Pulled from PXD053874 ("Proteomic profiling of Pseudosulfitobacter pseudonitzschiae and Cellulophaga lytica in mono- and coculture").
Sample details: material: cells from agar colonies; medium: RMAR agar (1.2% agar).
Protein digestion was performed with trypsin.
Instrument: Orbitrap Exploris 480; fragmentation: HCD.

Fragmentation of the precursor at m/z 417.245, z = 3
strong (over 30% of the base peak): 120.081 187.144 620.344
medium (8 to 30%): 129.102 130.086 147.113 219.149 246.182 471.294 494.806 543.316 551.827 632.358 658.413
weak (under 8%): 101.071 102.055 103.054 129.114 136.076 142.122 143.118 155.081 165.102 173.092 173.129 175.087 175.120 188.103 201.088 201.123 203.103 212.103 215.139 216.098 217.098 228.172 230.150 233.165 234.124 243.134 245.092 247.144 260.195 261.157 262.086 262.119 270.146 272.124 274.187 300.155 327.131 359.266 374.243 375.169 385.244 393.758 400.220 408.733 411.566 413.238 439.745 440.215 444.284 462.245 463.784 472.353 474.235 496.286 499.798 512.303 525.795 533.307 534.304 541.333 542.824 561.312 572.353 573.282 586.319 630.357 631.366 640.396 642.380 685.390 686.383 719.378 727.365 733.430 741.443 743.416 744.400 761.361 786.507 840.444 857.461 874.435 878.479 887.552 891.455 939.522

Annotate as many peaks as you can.
y_1 +K 147.113; y_2 +V 246.182; y_3 +L 359.266; y_4 +I 472.353; y_6 +GE 658.413; y_7 +K 786.507; y_7^2+ 393.758; y_8 +T 887.552; y_8^2+ 444.284; y_9^2+ +T 494.806; y_10^2+ +N 551.827; b_2 +FN 262.119; b_8 891.455; y_1-H2O 129.102; y_1-NH3 130.086; y_2-H2O 228.172; y_7-NH3^2+ 385.244; y_10-H2O^2+ 542.824; y_10-NH3^2+ 543.316; b_2-NH3 245.092; b_8-NH3 874.435; a_2 234.124; parent-NH3^3+ 411.566; int. NT-CO 188.103; int. TT 203.103; int. EI-CO 215.139; int. NT 216.098; int. TK 230.150; int. EI 243.134; int. GEI 300.155; int. GEIL 413.238; immonium E 102.055; immonium F 120.081

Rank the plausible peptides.
FNTTKGEILVK
Confidence: 99%
Apparently also in the isolation window: FVDPNIK (2+), giving b_2 247.144; y_2 260.195; y_3 374.243; y_4 471.294; y_5 586.319; y_6 685.390